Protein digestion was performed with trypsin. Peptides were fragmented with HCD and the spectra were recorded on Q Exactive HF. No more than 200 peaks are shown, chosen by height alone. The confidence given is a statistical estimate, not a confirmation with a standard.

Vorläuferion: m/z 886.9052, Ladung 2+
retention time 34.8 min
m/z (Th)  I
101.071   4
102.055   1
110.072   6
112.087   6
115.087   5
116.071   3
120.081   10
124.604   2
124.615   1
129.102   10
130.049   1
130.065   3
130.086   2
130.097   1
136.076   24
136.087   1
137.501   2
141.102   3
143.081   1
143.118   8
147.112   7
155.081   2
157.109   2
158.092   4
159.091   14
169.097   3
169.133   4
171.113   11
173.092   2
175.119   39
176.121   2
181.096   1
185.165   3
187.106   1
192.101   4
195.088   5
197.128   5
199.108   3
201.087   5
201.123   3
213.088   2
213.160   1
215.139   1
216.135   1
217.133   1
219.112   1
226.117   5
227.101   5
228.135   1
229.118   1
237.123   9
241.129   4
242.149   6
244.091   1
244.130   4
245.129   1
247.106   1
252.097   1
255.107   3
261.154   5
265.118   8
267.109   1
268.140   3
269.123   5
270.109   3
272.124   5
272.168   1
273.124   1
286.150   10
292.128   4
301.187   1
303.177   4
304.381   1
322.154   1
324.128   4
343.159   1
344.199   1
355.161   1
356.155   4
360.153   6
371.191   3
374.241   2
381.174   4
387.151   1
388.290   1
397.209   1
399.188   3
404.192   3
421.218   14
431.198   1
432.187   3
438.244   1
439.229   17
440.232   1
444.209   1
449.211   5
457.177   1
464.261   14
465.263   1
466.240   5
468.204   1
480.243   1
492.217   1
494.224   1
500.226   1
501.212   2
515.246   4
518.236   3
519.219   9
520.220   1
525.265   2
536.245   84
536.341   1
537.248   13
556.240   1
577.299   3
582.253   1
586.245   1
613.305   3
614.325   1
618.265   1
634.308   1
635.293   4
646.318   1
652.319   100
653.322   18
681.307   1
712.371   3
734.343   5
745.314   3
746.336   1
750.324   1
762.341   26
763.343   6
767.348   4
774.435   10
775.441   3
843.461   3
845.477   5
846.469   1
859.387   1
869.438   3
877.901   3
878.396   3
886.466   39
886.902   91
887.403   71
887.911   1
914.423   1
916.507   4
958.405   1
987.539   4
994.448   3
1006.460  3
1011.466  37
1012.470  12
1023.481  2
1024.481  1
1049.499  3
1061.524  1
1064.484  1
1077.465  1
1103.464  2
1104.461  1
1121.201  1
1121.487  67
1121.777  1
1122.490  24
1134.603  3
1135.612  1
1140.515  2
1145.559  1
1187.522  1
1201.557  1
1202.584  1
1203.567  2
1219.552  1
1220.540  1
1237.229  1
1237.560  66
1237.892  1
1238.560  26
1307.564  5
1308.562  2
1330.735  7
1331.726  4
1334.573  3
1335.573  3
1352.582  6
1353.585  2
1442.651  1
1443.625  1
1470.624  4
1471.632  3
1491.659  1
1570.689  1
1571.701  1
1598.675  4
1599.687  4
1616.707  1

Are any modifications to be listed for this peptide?
Negative.

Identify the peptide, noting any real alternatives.
#1 YTRDPEPFDWYQR: 99%

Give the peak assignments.
101.071 = immonium Q, 102.055 = immonium E, 112.087 = immonium R-NH3, 120.081 = immonium F, 136.076 = immonium Y, 157.109 = y1-H2O, 158.092 = y1-NH3, 159.091 = immonium W, 175.119 = y1, 176.121 = y1 iso1, 199.108 = int. PE-CO, 213.088 = int. DP, 217.133 = int. PF-CO, 227.101 = int. PE, 237.123 = a2, 245.129 = int. PF, 247.106 = b2-H2O, 265.118 = b2, 286.150 = y2-NH3, 292.128 = int. YQ, 303.177 = y2, 360.153 = int. PFD, 404.192 = b3-NH3, 421.218 = b3, 449.211 = y3-NH3, 466.240 = y3, 518.236 = b4-H2O, 519.219 = b4-NH3, 520.220 = b4-NH3 iso1, 536.245 = b4, 537.248 = b4 iso1, 586.245 = int. PEPFD, 634.308 = y4-H2O, 635.293 = y4-NH3, 652.319 = y4, 653.322 = y4 iso1, 734.343 = a6, 745.314 = b6-NH3, 746.336 = y11-NH3(2+), 750.324 = y5-NH3, 762.341 = b6, 763.343 = b6 iso1, 767.348 = y5, 859.387 = b7, 877.901 = precursor-H2O(2+), 878.396 = precursor-H2O(2+) iso1, 886.902 = precursor(2+), 887.403 = precursor(2+) iso1, 887.911 = precursor(2+) iso2, 994.448 = y7-NH3, 1006.460 = b8, 1011.466 = y7, 1012.470 = y7 iso1, 1121.487 = b9, 1122.490 = b9 iso1, 1140.515 = y8, 1219.552 = y9-H2O, 1220.540 = y9-NH3, 1237.560 = y9, 1238.560 = y9 iso1, 1307.564 = b10, 1308.562 = b10 iso1, 1334.573 = y10-H2O, 1335.573 = y10-H2O iso1, 1352.582 = y10, 1353.585 = y10 iso1, 1470.624 = b11, 1471.632 = b11 iso1, 1491.659 = y11-NH3, 1570.689 = a12, 1571.701 = a12 iso1, 1598.675 = b12, 1599.687 = b12 iso1